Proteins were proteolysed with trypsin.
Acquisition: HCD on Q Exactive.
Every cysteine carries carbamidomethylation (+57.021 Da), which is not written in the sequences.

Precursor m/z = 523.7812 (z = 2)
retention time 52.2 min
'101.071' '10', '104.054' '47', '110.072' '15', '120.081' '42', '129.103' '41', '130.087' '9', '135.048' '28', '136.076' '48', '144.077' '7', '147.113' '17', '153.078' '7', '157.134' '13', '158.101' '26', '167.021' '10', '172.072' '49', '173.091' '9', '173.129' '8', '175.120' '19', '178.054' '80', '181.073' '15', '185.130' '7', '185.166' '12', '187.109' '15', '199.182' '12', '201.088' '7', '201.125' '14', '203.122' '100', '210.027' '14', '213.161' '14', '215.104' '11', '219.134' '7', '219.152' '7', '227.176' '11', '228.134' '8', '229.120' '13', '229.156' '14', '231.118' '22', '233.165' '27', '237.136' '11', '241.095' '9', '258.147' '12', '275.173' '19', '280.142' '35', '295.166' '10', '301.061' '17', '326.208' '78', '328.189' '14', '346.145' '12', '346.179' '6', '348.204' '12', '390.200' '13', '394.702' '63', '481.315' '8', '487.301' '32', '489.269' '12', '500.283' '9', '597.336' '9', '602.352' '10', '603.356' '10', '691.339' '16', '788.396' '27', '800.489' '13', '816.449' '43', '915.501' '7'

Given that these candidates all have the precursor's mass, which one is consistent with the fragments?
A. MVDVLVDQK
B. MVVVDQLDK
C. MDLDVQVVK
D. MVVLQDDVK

MVDVLVDQK, listed as A. Ion matches (b and y): 8 for A, 4 for B, 3 for C and 4 for D.

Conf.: 99%
Annotation: 147.113 -> y1; 275.173 -> y2; 390.200 -> y3; 489.269 -> y4; 602.352 -> y5; 816.449 -> y7; 231.118 -> b2; 346.145 -> b3; 129.103 -> y1-H2O; 130.087 -> y1-NH3; 258.147 -> y2-NH3; 203.122 -> a2; 328.189 -> DVL internal; 101.071 -> imm(Q); 104.054 -> imm(M)